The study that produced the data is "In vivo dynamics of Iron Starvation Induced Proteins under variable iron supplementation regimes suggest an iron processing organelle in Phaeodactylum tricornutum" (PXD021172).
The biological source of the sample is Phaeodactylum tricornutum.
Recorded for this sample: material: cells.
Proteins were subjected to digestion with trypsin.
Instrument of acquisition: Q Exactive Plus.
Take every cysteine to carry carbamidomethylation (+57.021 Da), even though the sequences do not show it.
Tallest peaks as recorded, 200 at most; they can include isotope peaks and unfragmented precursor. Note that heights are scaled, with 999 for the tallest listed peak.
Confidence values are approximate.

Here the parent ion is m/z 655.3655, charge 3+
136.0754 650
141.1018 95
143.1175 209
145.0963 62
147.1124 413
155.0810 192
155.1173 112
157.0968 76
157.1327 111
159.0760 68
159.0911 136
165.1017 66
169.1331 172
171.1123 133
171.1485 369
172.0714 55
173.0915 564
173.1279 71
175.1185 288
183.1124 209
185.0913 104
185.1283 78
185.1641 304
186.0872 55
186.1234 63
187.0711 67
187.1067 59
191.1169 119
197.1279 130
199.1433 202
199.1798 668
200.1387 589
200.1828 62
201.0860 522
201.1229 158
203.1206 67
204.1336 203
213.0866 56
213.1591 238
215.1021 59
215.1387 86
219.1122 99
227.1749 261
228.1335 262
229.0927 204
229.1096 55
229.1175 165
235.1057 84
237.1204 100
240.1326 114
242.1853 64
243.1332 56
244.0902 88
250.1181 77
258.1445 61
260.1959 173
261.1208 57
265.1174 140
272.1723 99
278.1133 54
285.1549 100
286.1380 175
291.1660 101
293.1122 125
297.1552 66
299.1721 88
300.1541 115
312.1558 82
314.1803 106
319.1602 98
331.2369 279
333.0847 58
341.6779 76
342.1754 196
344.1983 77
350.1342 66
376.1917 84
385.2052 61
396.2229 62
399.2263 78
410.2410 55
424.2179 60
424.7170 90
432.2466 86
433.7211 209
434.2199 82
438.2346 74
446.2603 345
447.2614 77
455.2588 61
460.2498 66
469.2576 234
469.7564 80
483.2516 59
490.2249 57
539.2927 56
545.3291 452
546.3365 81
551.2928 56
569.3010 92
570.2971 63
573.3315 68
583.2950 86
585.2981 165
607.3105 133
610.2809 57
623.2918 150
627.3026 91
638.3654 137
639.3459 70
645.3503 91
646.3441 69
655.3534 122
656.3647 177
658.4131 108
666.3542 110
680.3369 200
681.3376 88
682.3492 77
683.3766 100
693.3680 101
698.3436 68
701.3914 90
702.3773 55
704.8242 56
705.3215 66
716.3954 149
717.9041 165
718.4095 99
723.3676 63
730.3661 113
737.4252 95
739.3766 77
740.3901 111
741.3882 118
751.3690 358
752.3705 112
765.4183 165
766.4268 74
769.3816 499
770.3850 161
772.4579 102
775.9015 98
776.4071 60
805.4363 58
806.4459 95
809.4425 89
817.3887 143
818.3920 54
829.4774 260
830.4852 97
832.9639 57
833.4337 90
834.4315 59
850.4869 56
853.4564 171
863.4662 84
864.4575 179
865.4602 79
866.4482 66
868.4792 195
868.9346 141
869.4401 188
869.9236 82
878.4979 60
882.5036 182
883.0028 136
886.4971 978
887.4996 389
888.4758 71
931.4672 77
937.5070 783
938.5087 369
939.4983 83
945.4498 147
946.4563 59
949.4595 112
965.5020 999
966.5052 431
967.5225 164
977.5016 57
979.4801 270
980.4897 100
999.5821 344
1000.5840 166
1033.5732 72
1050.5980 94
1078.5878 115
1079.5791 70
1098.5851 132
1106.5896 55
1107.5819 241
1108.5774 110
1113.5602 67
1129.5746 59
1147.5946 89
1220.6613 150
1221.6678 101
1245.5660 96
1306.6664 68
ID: AEVERPSPVLGGNIVDALK (firm)
Monoisotopic mass: 1963.0738 Da | Precursor error: +0.4 ppm | Intensity explained: 41% | Cleavages seen: 16 of 18 | Source protein: UBX domain-containing protein (PTTT1_LOCUS43786, A0A8J9TBN5) | Location: 212-230 | Protein's organism: Phaeodactylum tricornutum | Order not shown by the fragments: A1-E2, E4-R5
Peak labels: 147.1124 y1 +K, 260.1959 y2 +L, 331.2369 y3 +A, 446.2603 y4 +D, 545.3291 y5 +V, 658.4131 y6 +I, 772.4579 y7 +N, 829.4774 y8 +G, 886.4971 y9 +G, 999.5821 y10 +L, 832.9639 y16²⁺, 882.5036 y17²⁺ +V, 201.0860 b2 +AE, 300.1541 b3 +V, 585.2981 b5 +ER, 682.3492 b6 +P, 341.6779 b6²⁺, 769.3816 b7 +S, 433.7211 b8²⁺ +P, 965.5020 b9 +V, 483.2516 b9²⁺, 1078.5878 b10 +L, 1306.6664 b13 +GGN, 242.1853 y2-H2O, 868.4792 y9-H2O, 751.3690 b7-H2O, 376.1917 b7-H2O²⁺, 424.7170 b8-H2O²⁺, 173.0915 a2, 741.3882 a7, 937.5070 a9, 1050.5980 a10, 228.1335 internal LGG, 229.0927 internal GGN, 285.1549 internal GNI, 286.1380 internal VDA, 342.1754 internal LGGN, 399.2263 internal IVDA, 434.2199 b8²⁺ 13C, 447.2614 y4 13C, 546.3365 y5 13C, 752.3705 b7-H2O 13C, 770.3850 b7 13C, 830.4852 y8 13C, 883.0028 y17²⁺ 13C, 887.4996 y9 13C, 938.5087 a9 13C, 966.5052 b9 13C, 1000.5840 y10 13C